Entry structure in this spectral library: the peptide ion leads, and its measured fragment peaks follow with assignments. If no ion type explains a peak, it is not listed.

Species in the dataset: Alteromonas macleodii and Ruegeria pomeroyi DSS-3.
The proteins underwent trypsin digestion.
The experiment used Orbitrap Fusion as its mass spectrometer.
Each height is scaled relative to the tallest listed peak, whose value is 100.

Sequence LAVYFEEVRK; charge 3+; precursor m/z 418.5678
157.133 70 a(2)
185.128 49 b(2)
257.160 9 y(4)-H2O^2
284.196 6 b(3)
303.213 9 y(2)
321.681 6 y(5)-H2O^2
334.175 6 int. AVY
402.282 32 y(3)
404.222 26 y(6)^2
485.754 28 y(7)^2
531.325 40 y(4)
642.356 7 y(5)-H2O
660.366 94 y(5)
807.437 100 y(6)
970.497 52 y(7)
Estimated probability: 99%

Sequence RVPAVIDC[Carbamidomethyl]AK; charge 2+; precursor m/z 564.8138
169.097 9 int. PA
169.134 5 int. VP-CO
171.112 2 int. AV
197.128 4 int. VP
200.139 9 y(2)-H2O
201.124 3 y(2)-NH3
204.080 10 int. C[Carbamidomethyl]A-CO
218.150 35 y(2)
228.183 16 a(2)
229.118 12 int. ID
232.075 10 int. C[Carbamidomethyl]A
239.149 5 b(2)-NH3
256.177 17 b(2)
268.165 11 int. VPA
276.064 4 int. DC[Carbamidomethyl]
318.713 2 b(6)^2
361.155 3 y(3)-NH3
378.179 53 y(3)
424.267 17 b(4)
493.207 17 y(4)
495.338 15 a(5)
496.280 4 int. PAVID
506.310 4 b(5)-NH3
523.335 74 b(5)
556.305 12 precursor-NH3^2
606.291 14 y(5)
608.426 15 a(6)
636.420 28 b(6)
705.364 4 y(6)
734.414 8 b(7)-NH3
751.446 100 b(7)
873.445 13 y(8)
911.482 21 b(8)
954.522 28 a(9)
982.518 20 b(9)
Estimated probability: 99%